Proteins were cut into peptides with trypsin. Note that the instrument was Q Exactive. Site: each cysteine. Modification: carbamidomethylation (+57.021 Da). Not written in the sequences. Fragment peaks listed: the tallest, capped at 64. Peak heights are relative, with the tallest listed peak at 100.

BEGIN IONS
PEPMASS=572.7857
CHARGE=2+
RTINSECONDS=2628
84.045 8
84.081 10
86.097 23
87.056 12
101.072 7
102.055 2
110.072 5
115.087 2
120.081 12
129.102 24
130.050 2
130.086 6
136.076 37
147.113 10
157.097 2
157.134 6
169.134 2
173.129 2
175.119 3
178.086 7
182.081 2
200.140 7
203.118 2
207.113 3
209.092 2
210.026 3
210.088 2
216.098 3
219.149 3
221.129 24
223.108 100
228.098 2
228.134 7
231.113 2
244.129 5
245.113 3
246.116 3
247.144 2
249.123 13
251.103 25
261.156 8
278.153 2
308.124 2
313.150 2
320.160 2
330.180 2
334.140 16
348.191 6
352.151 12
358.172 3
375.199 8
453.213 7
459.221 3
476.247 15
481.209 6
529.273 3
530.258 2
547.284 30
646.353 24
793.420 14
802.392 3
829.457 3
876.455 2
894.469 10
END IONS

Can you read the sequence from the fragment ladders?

Converting the precursor at m/z 572.7857 (2+) to neutral mass gives 1143.557 Da.

y-ion series, C-terminus onward, starting at 19.018 (water plus a proton):
y1 147.113: +128.095 = K
y2 261.156: +114.043 = N
y3 375.199: +114.043 = N
y4 476.247: +101.048 = T
y5 547.284: +71.037 = A
y6 646.353: +99.069 = V
y7 793.420: +147.067 = F
y8 894.469: +101.049 = T
Whole peptide (MH+) minus the last y ion: 250.10 = a gap consistent with S + Y

The b series is read from the N-terminus and starts from a proton (1.007):
b2 251.103: +250.096 = a gap consistent with S + Y
b3 352.151: +101.048 = T

These singly charged ions give only part of the sequence: <gap 250.096>TFVATNNK.

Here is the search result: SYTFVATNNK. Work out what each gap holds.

250.096 Da is SY, whose residues add up to 250.095.
Its calculated mass is 1143.556 Da, and the precursor gives 1143.557.

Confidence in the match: secure, 99%
Interpreted peaks:
| m/z | ion |
|---|---|
| 84.081 | imm K-NH3 |
| 87.056 | imm N |
| 120.081 | imm F |
| 129.102 | y1-H2O |
| 130.086 | y1-NH3 |
| 136.076 | imm Y |
| 147.113 | y1 |
| 216.098 | int. TN |
| 219.149 | int. FV-CO |
| 221.129 | int. TF-CO |
| 223.108 | a2 |
| 231.113 | int. TF-H2O |
| 244.129 | y2-NH3 |
| 247.144 | int. FV |
| 249.123 | int. TF |
| 251.103 | b2 |
| 261.156 | y2 |
| 330.180 | int. TFV-H2O |
| 334.140 | b3-H2O |
| 348.191 | int. TFV |
| 352.151 | b3 |
| 358.172 | y3-NH3 |
| 375.199 | y3 |
| 459.221 | y4-NH3 |
| 476.247 | y4 |
| 481.209 | b4-H2O |
| 529.273 | y9^2 |
| 530.258 | y5-NH3 |
| 547.284 | y5 |
| 646.353 | y6 |
| 793.420 | y7 |
| 876.455 | y8-H2O |
| 894.469 | y8 |